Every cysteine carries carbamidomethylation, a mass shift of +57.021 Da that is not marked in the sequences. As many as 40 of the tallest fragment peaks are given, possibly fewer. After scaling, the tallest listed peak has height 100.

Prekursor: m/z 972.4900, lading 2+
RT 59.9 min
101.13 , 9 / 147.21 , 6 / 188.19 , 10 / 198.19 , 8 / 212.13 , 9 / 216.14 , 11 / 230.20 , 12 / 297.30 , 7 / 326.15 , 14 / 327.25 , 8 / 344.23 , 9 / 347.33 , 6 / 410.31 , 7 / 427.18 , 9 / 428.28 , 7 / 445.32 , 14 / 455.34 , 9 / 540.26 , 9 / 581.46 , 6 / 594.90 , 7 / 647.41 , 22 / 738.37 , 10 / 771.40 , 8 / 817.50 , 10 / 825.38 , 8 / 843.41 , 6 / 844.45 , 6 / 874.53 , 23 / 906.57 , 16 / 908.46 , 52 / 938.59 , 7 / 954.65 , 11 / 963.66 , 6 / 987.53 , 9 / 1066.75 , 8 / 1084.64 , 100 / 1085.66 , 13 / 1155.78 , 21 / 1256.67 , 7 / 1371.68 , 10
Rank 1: NTQTQDTAPLGGLGNETVK
Assignment confidence: 0.99
Mods: none; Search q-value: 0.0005; Source protein: Uncharacterized protein (SPN3US_0022, G5DEB5); Location: 15-33
What each peak is:
* 147.21 = y1
* 347.33 = y3
* 647.41 = y6
* 817.50 = y8
* 874.53 = y9
* 987.53 = y10
* 1084.64 = y11
* 1155.78 = y12
* 1256.67 = y13
* 1371.68 = y14
* 216.14 = b2
* 344.23 = b3
* 445.32 = b4
* 1066.75 = y11-H2O
* 906.57 = y18-H2O++
* 198.19 = b2-H2O
* 326.15 = b3-H2O
* 427.18 = b4-H2O
* 771.40 = b7-H2O
* 843.41 = b8-NH3
* 188.19 = a2
* 963.66 = p-H2O++
* 1085.66 = y11 isotope

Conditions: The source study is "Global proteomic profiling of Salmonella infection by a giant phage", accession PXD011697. Sampled organism(s): Salmonella phage SPN3US. Experimental condition: material: cells; medium: M9CA medium with glucose. The peptides come from proteins digested with trypsin. Tandem mass spectra were obtained on Orbitrap Fusion Lumos. Fragment masses are of low resolution, good to about 0.5 m/z.